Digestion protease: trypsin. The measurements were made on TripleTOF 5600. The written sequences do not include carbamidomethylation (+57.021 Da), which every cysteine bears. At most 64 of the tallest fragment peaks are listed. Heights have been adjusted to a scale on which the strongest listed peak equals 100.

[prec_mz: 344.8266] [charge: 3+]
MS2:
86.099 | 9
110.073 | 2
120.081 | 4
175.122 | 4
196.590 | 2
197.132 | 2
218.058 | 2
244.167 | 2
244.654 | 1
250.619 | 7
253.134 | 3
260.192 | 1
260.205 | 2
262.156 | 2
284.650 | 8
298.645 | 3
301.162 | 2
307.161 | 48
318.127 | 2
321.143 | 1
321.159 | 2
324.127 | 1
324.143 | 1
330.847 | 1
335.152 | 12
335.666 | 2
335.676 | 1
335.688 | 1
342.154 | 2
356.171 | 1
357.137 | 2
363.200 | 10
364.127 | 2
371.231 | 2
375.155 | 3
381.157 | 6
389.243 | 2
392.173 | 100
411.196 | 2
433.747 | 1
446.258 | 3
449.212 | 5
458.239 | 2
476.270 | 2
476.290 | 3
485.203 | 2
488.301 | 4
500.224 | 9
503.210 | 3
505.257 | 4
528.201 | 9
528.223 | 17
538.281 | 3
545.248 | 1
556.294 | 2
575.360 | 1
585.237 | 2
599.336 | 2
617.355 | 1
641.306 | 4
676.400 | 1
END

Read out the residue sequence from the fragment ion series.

The precursor at m/z 344.8266, charge 3+, has a neutral mass of 1031.458 Da.

y series read C-terminus first; origin at water plus a proton (19.018):
y1 175.122: +156.104 = R
y2 335.152: +160.030 = C(+57.02)
y3 392.173: +57.021 = G
y4 505.257: +113.084 = L/I
Subtract the last y ion from the whole peptide (MH+): 527.21 = residues not identified by this step

b ions in order from the N-terminus, measured from a proton (1.007):
b 324.127: +323.120 = a gap consistent with H + W
b 381.157: +57.030 = G
b 528.223: +147.066 = F
b 641.306: +113.083 = L/I
The whole peptide (MH+ - H2O) lies 373.15 above the last b ion, matching residues not identified by this step

These singly charged ions give only part of the sequence: <gap 323.120>GFLGCR. Each L may be isoleucine.

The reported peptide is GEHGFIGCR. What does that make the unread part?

323.120 Da is GEH, whose residues add up to 323.123.
Peptide mass: 1031.461 Da (calculated).

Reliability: secure
Annotated peaks:
| m/z | ion |
|---|---|
| 392.173 | y3 |
| 528.223 | b5 |
| 335.152 | y2 |
| 86.099 | immonium L/I |
| 381.157 | b4 |
| 120.081 | immonium F |
| 175.122 | y1 |
| 641.306 | b6 |
| 505.257 | y4 |
| 253.134 | y4++ |
| 321.159 | b6++ |
| 110.073 | immonium H |
| 196.590 | y3++ |
| 318.127 | y2-NH3 |
| 324.127 | b3 |